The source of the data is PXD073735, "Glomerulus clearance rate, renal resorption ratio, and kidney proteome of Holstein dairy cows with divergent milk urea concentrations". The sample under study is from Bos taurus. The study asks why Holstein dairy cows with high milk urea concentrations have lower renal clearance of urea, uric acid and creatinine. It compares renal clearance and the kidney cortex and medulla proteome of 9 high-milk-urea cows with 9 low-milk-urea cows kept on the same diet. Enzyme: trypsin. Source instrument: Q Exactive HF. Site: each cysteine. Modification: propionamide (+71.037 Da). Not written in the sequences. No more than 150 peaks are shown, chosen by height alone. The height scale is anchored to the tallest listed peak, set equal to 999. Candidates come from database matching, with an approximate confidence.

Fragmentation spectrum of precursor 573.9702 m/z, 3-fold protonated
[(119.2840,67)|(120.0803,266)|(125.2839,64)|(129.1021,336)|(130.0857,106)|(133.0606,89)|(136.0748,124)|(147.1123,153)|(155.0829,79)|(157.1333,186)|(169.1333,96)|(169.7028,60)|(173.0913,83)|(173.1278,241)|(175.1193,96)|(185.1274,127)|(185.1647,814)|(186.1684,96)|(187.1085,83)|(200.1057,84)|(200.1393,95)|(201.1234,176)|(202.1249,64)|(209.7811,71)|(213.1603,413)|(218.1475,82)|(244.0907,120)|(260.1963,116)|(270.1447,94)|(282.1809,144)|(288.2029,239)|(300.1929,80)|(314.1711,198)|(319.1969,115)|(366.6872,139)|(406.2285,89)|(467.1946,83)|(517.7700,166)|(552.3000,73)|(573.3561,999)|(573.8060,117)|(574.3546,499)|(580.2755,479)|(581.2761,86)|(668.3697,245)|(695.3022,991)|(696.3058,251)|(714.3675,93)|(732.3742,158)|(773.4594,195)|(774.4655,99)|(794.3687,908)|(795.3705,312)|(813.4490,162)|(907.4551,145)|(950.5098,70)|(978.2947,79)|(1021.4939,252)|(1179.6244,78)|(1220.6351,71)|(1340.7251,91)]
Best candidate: LVSLSAQNLVDCSTAK (confident, 99%)
Modifications: only the fixed ones
Formula: C72H126N20O26S
Calculated monoisotopic mass: 1718.8873 Da
Explained intensity: 54%
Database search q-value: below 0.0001
Organism: Bos taurus
Precursor neutral mass: 1718.889 Da
Identified fragments: 129.10 [y1-H2O], 130.09 [y1-NH3], 147.11 [y1], 155.08 [TA-H2O internal], 173.09 [TA internal], 185.16 [a2], 186.17 [a2 13C], 187.11 [VS internal], 200.14 [y2-H2O], 201.12 [y2-NH3], 202.12 [y2-NH3 13C], 213.16 [b2], 218.15 [y2], 282.18 [b3-H2O], 300.19 [b3], 319.20 [y3], 406.23 [y4], 580.28 [y5], 581.28 [y5 13C], 695.30 [y6], 696.31 [y6 13C], 794.37 [y7], 795.37 [y7 13C], 813.45 [b8], 907.46 [y8], 1021.49 [y9]